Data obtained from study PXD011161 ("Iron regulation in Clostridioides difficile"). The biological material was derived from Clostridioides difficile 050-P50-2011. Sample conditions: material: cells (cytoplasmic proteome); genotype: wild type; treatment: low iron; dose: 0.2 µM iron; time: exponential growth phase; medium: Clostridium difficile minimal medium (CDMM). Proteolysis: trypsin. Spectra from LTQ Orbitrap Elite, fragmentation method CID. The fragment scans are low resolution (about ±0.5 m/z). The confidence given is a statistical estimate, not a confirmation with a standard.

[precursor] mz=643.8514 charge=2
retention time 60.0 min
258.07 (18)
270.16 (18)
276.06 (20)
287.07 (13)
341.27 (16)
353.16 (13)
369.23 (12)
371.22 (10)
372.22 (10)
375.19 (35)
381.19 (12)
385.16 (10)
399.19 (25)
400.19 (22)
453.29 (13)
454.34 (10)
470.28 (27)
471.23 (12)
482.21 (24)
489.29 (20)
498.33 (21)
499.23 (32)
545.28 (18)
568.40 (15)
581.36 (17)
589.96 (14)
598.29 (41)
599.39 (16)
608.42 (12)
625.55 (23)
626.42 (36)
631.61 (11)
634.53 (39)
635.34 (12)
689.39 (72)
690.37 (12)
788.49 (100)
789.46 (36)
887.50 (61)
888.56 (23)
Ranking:
1) DGNLVVSLENVK: very likely, 90%
PTMs: none; Theoretical neutral mass: 1285.6878 Da; Mass error: +0.4 ppm; Backbone bonds with an ion: 5 of 11; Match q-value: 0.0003; Residues whose order the peaks leave open: D1-N3, S7-L8, E9-K12
Marked peaks: b3-NH3 at 270.16, b3 at 287.07, a4 at 372.22, b4 at 400.19, b5-NH3 at 482.21, y4 at 489.29, b5 at 499.23, b6-NH3 at 581.36, b6 at 598.29, b6 isotope at 599.39, precursor-H2O^2+ at 634.53, y6 at 689.39, y6 isotope at 690.37, y7 at 788.49, y7 isotope at 789.46, y8 at 887.50, y8 isotope at 888.56